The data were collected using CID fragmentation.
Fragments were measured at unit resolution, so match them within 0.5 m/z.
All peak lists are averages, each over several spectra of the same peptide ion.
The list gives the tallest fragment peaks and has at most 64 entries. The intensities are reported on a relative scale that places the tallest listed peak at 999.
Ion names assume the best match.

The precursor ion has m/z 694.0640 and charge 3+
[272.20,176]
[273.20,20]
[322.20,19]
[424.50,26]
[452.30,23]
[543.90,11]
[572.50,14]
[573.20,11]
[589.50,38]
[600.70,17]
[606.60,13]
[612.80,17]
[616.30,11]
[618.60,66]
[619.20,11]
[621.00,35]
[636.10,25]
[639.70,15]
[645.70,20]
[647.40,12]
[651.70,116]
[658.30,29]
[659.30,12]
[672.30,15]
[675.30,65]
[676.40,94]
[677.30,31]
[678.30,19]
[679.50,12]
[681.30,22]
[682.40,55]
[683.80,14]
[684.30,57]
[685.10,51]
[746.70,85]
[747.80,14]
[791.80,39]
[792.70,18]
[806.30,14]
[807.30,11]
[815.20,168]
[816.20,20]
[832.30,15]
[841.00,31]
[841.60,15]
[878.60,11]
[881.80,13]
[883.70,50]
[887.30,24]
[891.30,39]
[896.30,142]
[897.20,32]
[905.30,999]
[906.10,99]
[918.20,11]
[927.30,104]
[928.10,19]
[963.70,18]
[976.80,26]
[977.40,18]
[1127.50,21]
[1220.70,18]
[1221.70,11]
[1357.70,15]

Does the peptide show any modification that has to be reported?
Nope.

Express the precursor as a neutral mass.
2079.170 Da, calculated as (m/z − 1.00728) × 3.

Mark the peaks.
272.20: y2 +PR, 746.70: y14^2, 815.20: y15^2 +H, 883.70: y16^2 +H, 927.30: y17^2 +S, 618.60: y17^3, 976.80: y18^2 +V, 651.70: y18^3, 452.30: b4, 676.40: b6 +HS, 905.30: b17^2, 658.30: b6-H2O, 896.30: b17-H2O^2, 659.30: b6-H2O M+1, 677.30: b6 M+1

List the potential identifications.
KVSHHSGVVALTRPIPEPR 0.99

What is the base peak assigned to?
m/z 905.30 corresponds to b17^2, i.e. the first 17 residues (KVSHHSGVVALTRPIPE), charge 2+.

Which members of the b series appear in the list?
b4, b6 and b17.

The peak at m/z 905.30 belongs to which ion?
m/z 905.30 corresponds to b17^2, i.e. the first 17 residues (KVSHHSGVVALTRPIPE), charge 2+.

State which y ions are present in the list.
y2, y14, y15, y16, y17 and y18.